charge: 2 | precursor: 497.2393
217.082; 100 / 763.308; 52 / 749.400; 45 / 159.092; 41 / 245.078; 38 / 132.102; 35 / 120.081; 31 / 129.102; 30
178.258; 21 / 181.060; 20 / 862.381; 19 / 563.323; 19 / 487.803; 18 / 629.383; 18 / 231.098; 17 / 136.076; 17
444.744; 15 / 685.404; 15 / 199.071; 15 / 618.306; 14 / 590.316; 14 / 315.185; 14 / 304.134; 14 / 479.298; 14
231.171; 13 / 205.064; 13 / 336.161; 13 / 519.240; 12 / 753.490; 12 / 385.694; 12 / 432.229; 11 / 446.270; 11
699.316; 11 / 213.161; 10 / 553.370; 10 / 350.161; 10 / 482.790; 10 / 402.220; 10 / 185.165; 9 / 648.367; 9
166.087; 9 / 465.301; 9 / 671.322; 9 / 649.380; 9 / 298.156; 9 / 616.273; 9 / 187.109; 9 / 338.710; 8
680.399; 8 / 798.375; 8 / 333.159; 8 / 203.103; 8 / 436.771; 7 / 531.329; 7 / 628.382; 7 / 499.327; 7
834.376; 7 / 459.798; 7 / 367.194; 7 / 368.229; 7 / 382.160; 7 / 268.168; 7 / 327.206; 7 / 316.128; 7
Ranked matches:
1. DEWKGM(+15.99)VL 98%
Modified residues: oxidation on M6
Formula: C44H68N10O14S
Calculated monoisotopic mass: 992.4637 Da
Mass error: +0.3 ppm
Cleavages seen: 5 of 7
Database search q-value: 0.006
Source protein: Spindlin-4 (SPIN4, Q56A73)
Residues: 135-142
Neutral mass: 992.464 Da
Interpreted peaks: 132.102 (y1); 159.092 (imm. W); 213.161 (y2-18); 217.082 (a2); 231.171 (y2); 245.078 (b2); 304.134 (int. GM(+15.99)V); 333.159 (int. KGM(+15.99)); 382.160 (b6(2+)); 432.229 (int. KGM(+15.99)V); 499.327 (y5-64); 519.240 (int. WKGM(+15.99)); 563.323 (y5); 616.273 (b5); 685.404 (y6-64); 749.400 (y6); 763.308 (b6); 798.375 (b7-64); 862.381 (b7)

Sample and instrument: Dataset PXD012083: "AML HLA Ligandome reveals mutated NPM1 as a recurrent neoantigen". Organism of origin: Homo sapiens. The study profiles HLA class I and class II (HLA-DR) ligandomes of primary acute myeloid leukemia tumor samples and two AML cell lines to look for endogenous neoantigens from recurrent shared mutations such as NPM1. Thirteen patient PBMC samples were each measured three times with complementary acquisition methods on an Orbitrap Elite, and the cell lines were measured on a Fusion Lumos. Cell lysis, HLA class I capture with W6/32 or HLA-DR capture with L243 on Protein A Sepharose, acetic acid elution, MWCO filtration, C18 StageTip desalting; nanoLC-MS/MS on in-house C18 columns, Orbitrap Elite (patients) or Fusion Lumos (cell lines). Sample details: clinical group: acute myeloid leukemia; extract: HLA-bound peptides (immunoprecipitation). There was no protease digestion in this experiment. The method of fragmentation was HCD.